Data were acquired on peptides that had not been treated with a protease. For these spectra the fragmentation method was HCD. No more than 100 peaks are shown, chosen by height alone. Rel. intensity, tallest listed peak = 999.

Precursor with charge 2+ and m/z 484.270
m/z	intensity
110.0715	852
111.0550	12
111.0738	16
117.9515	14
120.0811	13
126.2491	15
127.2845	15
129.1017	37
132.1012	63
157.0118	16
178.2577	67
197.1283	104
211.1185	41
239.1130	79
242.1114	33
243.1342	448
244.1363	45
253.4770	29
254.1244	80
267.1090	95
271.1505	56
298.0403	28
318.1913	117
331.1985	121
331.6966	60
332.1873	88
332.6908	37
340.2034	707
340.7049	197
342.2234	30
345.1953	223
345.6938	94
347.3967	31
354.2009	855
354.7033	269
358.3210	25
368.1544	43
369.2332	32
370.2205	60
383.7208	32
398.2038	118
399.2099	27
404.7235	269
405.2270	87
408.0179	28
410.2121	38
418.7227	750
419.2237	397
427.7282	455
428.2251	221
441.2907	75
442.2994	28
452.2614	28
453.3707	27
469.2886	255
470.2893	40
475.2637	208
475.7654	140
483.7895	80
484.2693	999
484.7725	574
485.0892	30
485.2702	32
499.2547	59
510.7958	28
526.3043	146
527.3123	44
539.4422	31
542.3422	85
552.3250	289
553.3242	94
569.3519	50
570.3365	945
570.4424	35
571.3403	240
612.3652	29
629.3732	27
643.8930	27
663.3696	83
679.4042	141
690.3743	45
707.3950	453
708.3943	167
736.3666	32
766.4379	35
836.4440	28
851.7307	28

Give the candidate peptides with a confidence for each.
NRVVTHEL - 0.99

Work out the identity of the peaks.
132.1012 y1, 398.2038 y3, 499.2547 y4, 271.1505 b2, 370.2205 b3, 469.2886 b4, 570.3365 b5, 707.3950 b6, 354.2009 b6^2, 836.4440 b7, 418.7227 b7^2, 243.1342 y2-H2O, 254.1244 b2-NH3, 452.2614 b4-NH3, 552.3250 b5-H2O, 690.3743 b6-NH3, 345.1953 b6-H2O^2, 410.2121 b7-NH3^2, 342.2234 a3, 441.2907 a4, 542.3422 a5, 679.4042 a6, 475.2637 prec-H2O^2, 484.2693 prec^2, 211.1185 internal TH-CO, 239.1130 internal TH, 267.1090 internal HE, 368.1544 internal THE, 110.0715 imm H, 111.0738 imm H+i, 244.1363 y2-H2O+i, 345.6938 b6-H2O^2+i, 354.7033 b6^2+i, 399.2099 y3+i, 419.2237 b7^2+i, 470.2893 b4+i, 475.7654 prec-H2O^2+i, 484.7725 prec^2+i, 485.2702 prec^2+2i, 553.3242 b5-H2O+i, 571.3403 b5+i, 708.3943 b6+i

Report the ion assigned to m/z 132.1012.
Peak m/z 132.1012 -> y1: the last residue (L), charge 1+.

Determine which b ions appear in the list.
b2, b3, b4, b5, b6 and b7.

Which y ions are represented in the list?
y1, y3 and y4.